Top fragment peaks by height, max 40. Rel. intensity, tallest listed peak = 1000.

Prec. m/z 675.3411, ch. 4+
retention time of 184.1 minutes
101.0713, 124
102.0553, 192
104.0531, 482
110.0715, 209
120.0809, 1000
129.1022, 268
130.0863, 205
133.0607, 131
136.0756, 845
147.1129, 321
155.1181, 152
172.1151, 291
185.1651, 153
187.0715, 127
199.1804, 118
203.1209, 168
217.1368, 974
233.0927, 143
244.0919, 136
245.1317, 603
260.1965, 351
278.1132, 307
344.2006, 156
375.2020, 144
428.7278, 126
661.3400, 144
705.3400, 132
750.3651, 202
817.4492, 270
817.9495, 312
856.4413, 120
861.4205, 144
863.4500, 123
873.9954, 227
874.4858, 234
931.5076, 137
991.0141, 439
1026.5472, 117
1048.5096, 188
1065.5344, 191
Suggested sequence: MLVMQDPIYRIFYVSHDSQDLK
Probability: 90%
Modified residues: none | Explained intensity: 59% | Backbone bonds with an ion: 7 of 21 | Source protein: Carboxyl-terminal PDZ ligand of neuronal nitric oxide synthase protein (NOS1AP, O75052) | Location: 106-127 | Measured neutral mass: 2697.335 Da
Fragment ions:
ion	m/z
immonium Q	101.0713
immonium M	104.0531
immonium H	110.0715
immonium F	120.0809
y1-H2O	129.1022
y1-NH3	130.0863
immonium Y	136.0756
y1	147.1129
a2	217.1368
internal-QD	244.0919
b2	245.1317
y2	260.1965
b3	344.2006
y6	705.3400
y21^3	856.4413
y16^2	991.0141

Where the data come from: Taxon: Homo sapiens. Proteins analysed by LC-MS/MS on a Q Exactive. Recorded for this sample: method: Q Exactive, LC-MS/MS. Proteolysis: trypsin. Method used for fragmentation: HCD.